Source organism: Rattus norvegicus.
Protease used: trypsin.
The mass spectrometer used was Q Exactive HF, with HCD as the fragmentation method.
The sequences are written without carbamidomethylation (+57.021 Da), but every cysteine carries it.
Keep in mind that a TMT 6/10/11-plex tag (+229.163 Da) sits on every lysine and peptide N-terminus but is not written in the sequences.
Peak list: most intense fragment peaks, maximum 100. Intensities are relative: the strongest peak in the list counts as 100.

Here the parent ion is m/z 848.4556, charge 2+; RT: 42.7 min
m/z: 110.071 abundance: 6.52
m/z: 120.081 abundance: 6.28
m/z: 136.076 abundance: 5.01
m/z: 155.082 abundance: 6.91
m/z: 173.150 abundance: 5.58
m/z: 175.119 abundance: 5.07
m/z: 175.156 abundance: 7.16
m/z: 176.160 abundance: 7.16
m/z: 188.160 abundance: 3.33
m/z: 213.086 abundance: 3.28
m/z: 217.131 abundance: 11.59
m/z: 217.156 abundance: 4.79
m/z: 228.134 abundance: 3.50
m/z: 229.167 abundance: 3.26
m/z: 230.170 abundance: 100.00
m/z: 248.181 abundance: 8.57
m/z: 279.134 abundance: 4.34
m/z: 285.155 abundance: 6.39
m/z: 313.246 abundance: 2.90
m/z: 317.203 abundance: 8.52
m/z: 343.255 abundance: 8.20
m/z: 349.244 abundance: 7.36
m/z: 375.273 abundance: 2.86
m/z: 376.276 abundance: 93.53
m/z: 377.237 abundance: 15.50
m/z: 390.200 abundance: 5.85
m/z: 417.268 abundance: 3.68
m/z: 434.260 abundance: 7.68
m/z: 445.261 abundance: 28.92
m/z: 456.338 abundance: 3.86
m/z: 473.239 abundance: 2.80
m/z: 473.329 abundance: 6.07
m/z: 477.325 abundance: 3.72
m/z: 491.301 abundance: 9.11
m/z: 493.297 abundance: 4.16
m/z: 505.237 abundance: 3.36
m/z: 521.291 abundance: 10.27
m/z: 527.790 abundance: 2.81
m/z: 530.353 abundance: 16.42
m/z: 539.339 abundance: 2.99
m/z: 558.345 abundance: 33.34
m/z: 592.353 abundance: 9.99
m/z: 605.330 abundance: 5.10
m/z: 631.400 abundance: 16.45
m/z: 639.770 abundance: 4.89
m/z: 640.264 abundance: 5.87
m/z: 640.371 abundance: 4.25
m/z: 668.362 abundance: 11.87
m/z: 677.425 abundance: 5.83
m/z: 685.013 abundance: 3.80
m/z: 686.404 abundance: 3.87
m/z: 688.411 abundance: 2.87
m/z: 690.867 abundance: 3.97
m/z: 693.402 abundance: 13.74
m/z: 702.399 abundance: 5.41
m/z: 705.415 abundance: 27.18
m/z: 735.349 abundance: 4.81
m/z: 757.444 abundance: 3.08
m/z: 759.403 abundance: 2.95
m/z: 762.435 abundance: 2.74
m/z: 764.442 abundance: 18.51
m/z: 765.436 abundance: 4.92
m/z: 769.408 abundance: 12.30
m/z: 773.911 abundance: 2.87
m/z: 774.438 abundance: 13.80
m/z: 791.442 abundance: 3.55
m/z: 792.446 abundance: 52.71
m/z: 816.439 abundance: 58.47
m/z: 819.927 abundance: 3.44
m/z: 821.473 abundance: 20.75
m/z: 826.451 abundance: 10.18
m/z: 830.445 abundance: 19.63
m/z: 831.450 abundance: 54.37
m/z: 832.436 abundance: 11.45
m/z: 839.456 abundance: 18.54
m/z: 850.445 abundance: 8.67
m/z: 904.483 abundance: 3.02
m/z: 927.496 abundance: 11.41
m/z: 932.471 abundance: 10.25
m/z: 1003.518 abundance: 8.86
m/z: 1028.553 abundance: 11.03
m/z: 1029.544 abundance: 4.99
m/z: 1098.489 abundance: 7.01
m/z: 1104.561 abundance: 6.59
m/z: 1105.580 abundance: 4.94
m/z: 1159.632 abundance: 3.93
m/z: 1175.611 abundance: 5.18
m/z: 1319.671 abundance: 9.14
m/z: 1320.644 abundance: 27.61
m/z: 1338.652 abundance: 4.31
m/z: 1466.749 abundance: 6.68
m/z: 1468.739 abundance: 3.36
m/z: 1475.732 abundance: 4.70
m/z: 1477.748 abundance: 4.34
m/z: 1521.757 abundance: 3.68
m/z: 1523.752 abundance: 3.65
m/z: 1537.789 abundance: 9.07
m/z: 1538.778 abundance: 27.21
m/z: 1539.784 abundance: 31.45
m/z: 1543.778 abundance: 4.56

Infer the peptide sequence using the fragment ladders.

The 2+ precursor at m/z 848.4556 corresponds to a neutral mass of 1694.897 Da.

Beginning at water plus a proton (19.018), read the y ions from the C-terminus:
y1 376.276: +357.258 = K(+229.16)
y2 491.301: +115.025 = D
y3 592.353: +101.052 = T
y4 693.402: +101.049 = T
y5 764.442: +71.040 = A
y6 927.496: +163.054 = Y
y7 1028.553: +101.057 = T
y8 1175.611: +147.058 = F
y10 1319.671: +144.060 = tentatively G + S, order unknown
MH+ minus the last y ion: 376.23 = F with the terminal +229.16

Reading the b ions from the N-terminus, with a proton (1.007) as the start:
b1 377.237: +376.230 = F with the terminal +229.16
b2 434.260: +57.023 = G
b3 521.291: +87.031 = S
b4 668.362: +147.071 = F
b5 769.408: +101.046 = T
b6 932.471: +163.063 = Y
b7 1003.518: +71.047 = A
b8 1104.561: +101.043 = T
b10 1320.644: +216.083 = tentatively D + T, or E + S, order unknown
The last b ion falls 357.25 short of MH+ minus water, which corresponds to K(+229.16)

matched_peptide = FGSFTYATTDK; calculated_mass = 1694.892 Da.

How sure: near certain
Peak annotations: 120.081 immonium F; 136.076 immonium Y; 230.170 tag ion; 349.244 a1; 376.276 y1; 377.237 b1; 434.260 b2; 491.301 y2; 493.297 a3; 521.291 b3; 592.353 y3; 640.371 a4; 668.362 b4; 693.402 y4; 764.442 y5; 769.408 b5; 839.456 precursor-H2O++; 904.483 a6; 927.496 y6; 932.471 b6; 1003.518 b7; 1028.553 y7; 1104.561 b8; 1175.611 y8; 1319.671 y10; 1320.644 b10